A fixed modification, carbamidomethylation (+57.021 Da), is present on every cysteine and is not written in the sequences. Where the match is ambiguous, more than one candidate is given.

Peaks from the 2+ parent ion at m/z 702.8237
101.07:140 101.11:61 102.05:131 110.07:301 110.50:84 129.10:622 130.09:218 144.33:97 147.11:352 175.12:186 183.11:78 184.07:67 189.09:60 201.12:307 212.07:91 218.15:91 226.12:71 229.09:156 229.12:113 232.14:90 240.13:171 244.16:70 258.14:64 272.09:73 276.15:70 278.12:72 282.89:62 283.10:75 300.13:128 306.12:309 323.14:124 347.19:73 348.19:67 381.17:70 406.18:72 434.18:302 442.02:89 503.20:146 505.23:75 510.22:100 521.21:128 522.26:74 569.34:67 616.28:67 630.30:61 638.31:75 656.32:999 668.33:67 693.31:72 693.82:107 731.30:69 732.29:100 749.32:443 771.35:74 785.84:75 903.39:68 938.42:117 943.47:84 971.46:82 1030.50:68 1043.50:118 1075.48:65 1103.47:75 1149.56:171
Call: (-17.03)-QGHQSIDPPDAEK (confident)
Mods: cyclisation to pyroglutamate on the N-terminus
Monoisotopic mass: 1403.6317 Da
Mass error: +0.8 ppm
Explained intensity: 66%
Protein: Trafficking protein particle complex subunit 11 (TRAPPC11, A0A671V6Y8)
Residues: 397-409
Neutral mass: 1403.633 Da
Order not fixed by the main ion series: Q1-H3, P8-D10
Labelled peaks: [(656.32, "y6"), (129.10, "y1-H2O"), (749.32, "b7"), (147.11, "y1"), (306.12, "b3"), (201.12, "int SI"), (434.18, "b4"), (110.07, "imm. H"), (130.09, "y1-NH3"), (503.20, "b5-H2O"), (101.07, "imm. Q"), (102.05, "imm. E"), (521.21, "b5"), (323.14, "int GHQ"), (229.12, "int ID"), (693.82, "p-H2O^2"), (732.29, "b7-NH3"), (510.22, "int PPDAE"), (971.46, "y9"), (183.11, "int SI-H2O"), (638.31, "y6-H2O"), (771.35, "y7"), (347.19, "y3"), (278.12, "a3"), (406.18, "a4"), (276.15, "y2"), (381.17, "int PPDA"), (731.30, "b7-H2O"), (616.28, "b6-H2O"), (258.14, "y2-H2O"), (101.11, "imm. K")]

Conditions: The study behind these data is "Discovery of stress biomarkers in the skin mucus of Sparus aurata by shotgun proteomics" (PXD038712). Taxon: Sparus aurata. Conditions of this sample: material: skin mucus; treatment: repeated net-handling. Cleaved with trypsin. Spectrometer: Q Exactive.